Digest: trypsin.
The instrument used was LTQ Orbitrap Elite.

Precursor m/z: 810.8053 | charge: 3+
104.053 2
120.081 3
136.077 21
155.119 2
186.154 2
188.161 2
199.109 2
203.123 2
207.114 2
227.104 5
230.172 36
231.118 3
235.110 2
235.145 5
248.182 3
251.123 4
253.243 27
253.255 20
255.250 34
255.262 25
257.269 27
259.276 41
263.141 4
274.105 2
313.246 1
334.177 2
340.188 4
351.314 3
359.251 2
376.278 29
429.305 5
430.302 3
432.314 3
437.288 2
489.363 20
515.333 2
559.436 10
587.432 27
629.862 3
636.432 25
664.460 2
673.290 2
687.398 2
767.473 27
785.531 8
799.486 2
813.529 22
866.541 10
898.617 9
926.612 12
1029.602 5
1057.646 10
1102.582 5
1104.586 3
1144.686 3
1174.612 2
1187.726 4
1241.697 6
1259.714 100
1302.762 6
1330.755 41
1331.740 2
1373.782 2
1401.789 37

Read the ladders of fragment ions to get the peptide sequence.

At charge 3+, a precursor m/z of 810.8053 gives a neutral mass of 2429.394 Da.

y ions read from the C-terminal end; the starting point is water plus a proton (19.018):
y1 376.278: +357.260 = K(+229.16)
y2 489.363: +113.085 = L/I
y3 636.432: +147.069 = F
y4 767.473: +131.041 = M
y5 866.541: +99.068 = V
y6 1029.602: +163.061 = Y
Taking the last y ion from MH+ leaves 1400.80 = a gap of unknown composition

b-ion series, N-terminus onward, starting at 1.007 (a proton):
b1 587.432: +586.425 = K(+229.16) with the terminal +229.16
b3 813.529: +226.097 = possibly E + P
b4 926.612: +113.083 = L/I
b5 1057.646: +131.034 = M
b6 1144.686: +87.040 = S
b7 1259.714: +115.028 = D
b8 1330.755: +71.041 = A
b9 1401.789: +71.034 = A

These singly charged ions give only part of the sequence: [+229.1629]-K[+229.1629](226.097 Da)LMSDAAYVMFLK[+229.1629]. L = Leu or Ile.

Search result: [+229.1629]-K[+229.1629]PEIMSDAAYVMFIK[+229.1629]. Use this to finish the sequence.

Gap 226.097 -> PE (226.095)
The whole peptide comes to 2429.367 Da, against 2429.394 measured.

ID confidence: 0.99
Labelled peaks: 104.05 is immonium M; 120.08 is immonium F; 136.08 is immonium Y; 199.11 is internal PE-CO; 203.12 is internal VM-CO; 207.11 is internal AY-CO; 227.10 is internal PE; 230.17 is whole tag; 231.12 is internal VM; 235.11 is internal AY; 235.15 is internal YV-CO; 263.14 is internal YV; 274.11 is internal SDA; 334.18 is internal AYV; 340.19 is internal PEI; 359.25 is y1-NH3; 376.28 is y1; 489.36 is y2; 559.44 is a1; 587.43 is b1; 636.43 is y3; 673.29 is internal PEIMSD; 767.47 is y4; 785.53 is a3; 813.53 is b3; 866.54 is y5; 898.62 is a4; 926.61 is b4; 1029.60 is y6; 1057.65 is b5; 1144.69 is b6; 1241.70 is b7-H2O; 1259.71 is b7; 1302.76 is a8; 1330.76 is b8; 1401.79 is b9